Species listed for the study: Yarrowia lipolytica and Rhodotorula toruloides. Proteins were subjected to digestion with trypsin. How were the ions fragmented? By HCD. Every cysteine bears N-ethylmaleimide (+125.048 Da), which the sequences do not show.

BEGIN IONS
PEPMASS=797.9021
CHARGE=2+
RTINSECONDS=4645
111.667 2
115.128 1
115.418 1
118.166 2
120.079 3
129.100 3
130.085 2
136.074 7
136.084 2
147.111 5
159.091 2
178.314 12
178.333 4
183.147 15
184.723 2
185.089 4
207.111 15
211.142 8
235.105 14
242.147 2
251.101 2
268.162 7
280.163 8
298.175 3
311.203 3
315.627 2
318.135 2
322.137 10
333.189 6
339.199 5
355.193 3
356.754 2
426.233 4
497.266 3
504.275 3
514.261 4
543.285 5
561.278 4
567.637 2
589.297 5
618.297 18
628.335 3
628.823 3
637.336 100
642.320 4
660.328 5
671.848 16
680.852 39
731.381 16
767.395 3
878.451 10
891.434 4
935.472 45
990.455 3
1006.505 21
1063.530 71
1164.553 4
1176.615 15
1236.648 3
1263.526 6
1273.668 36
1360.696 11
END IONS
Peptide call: AYSPLGAGFLGNNWK
Confidence: 0.99
Modifications: none | Formula: C75H107N19O20 | Matched intensity: 85% | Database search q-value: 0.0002 | Order not shown by the fragments: A1-Y2
Annotation: y1+ 147.111 | y2+ 333.189 | y4+ 561.278 | y5+ 618.297 | y6+ 731.381 | y7+ 878.451 | y8+ 935.472 | y9+ 1006.505 | y10+ 1063.530 | y11+ 1176.615 | y12+ 1273.668 | y12++ 637.336 | y13+ 1360.696 | y13++ 680.852 | b2+ 235.105 | b3+ 322.137 | b6+ 589.297 | b7+ 660.328 | y1-NH3+ 130.085 | y12-NH3++ 628.823 | y13-H2O++ 671.848 | b5-H2O+ 514.261 | b7-H2O+ 642.320 | a2+ 207.111 | int. PL-CO 183.147 | int. PL 211.142 | int. LGA 242.147 | int. YS 251.101 | int. SPL-H2O 280.163 | int. SPL 298.175 | int. PLGA 339.199 | immonium F 120.079 | immonium Y 136.074 | immonium W 159.091